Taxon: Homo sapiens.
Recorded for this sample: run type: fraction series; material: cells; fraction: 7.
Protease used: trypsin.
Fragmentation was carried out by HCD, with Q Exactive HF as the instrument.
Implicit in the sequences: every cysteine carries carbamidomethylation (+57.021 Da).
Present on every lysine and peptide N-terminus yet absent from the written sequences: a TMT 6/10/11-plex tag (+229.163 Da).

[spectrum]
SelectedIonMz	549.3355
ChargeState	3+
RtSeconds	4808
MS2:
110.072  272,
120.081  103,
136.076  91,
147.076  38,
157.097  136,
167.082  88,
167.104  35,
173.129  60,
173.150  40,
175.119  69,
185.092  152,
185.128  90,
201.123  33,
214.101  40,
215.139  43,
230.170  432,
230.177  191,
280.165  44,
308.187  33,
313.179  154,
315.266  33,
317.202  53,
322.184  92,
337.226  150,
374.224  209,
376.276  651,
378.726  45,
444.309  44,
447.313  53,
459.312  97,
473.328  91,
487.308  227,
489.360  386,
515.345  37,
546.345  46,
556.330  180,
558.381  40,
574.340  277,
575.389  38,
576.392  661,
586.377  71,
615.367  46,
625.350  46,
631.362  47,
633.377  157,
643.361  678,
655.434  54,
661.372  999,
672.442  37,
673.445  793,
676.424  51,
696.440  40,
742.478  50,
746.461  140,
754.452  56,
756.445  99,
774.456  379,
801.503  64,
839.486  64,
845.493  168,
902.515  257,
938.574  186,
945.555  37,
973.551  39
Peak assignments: 376.28 y1 +K, 489.36 y2 +L, 576.39 y3 +S, 673.45 y4 +P, 337.23 y4++, 801.50 y6 +GA, 317.20 b1 +S, 374.22 b2 +G, 487.31 b3 +L, 574.34 b4 +S, 661.37 b5 +S, 774.46 b6 +L, 845.49 b7 +A, 902.52 b8 +G, 973.55 b9 +A, 558.38 y3-H2O, 655.43 y4-H2O, 556.33 b4-H2O, 643.36 b5-H2O, 756.45 b6-H2O, 459.31 a3, 546.35 a4, 633.38 a5, 746.46 a6, 945.56 a9, 157.10 PS-CO internal, 167.08 PS-H2O internal, 173.13 LS-CO internal, 185.09 PS internal, 185.13 LA internal, 201.12 LS internal, 230.17 cleaved tag
Top hit: SGLSSLAGAPSLK
Probability: 99%
Competing matches: none found
Modified residues: only the fixed ones
Chemical formula: C67[13C]8H130N16[15N]2O22
Mass error: +1.9 ppm
Explained intensity: 77%
Cleavages seen: 12 of 12
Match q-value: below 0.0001
Protein: Centrosomal protein 43 (CEP43, O95684)
Location: 291-303
Neutral mass: 1644.985 Da